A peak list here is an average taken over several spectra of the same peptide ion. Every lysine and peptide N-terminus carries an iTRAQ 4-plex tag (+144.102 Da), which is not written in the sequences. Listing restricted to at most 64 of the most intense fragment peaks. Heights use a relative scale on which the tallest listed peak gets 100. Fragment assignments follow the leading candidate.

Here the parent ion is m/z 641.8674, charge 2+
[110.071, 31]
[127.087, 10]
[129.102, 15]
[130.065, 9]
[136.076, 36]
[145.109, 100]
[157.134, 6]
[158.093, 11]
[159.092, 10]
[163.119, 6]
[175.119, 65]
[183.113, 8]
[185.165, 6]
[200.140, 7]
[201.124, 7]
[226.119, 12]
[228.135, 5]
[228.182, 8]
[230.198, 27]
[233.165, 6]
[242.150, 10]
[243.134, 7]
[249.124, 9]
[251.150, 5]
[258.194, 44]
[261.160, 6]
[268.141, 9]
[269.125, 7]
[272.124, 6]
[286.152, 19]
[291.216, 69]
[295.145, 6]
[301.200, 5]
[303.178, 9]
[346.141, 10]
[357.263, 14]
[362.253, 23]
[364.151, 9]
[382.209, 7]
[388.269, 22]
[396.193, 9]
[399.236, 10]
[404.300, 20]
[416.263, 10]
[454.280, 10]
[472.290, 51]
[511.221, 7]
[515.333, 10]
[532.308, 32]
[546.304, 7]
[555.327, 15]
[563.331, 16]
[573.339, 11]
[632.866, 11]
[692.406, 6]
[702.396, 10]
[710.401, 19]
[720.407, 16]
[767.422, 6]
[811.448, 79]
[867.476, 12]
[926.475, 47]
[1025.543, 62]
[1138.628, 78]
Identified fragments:
175.119 y1 +R
303.178 y2 +Q
416.263 y3 +L
563.331 y4 +F
710.401 y5 +F
811.448 y6 +T
926.475 y7 +D
1025.543 y8 +V
258.194 b1 +L
357.263 b2 +V
472.290 b3 +D
573.339 b4 +T
720.407 b5 +F
867.476 b6 +F
158.093 y1-NH3
286.152 y2-NH3
399.236 y3-NH3
546.304 y4-NH3
454.280 b3-H2O
555.327 b4-H2O
702.396 b5-H2O
230.198 a1
692.406 a5
632.866 prec-H2O++
233.165 internal FL-CO
242.150 internal LQ
249.124 internal TF
261.160 internal FL
295.145 internal FF
346.141 internal DTF-H2O
364.151 internal DTF
396.193 internal TFF
511.221 internal DTFF
145.109 whole tag
Leading candidate: LVDTFFLQR
Match confidence: very high
Mods: only the fixed ones; Formula: C58[13C]3H95N14[15N]O15; Explained intensity: 61%; Backbone bonds with an ion: 8 of 8

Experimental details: The sample material stems from Plasmodium falciparum. The fragmentation method was HCD.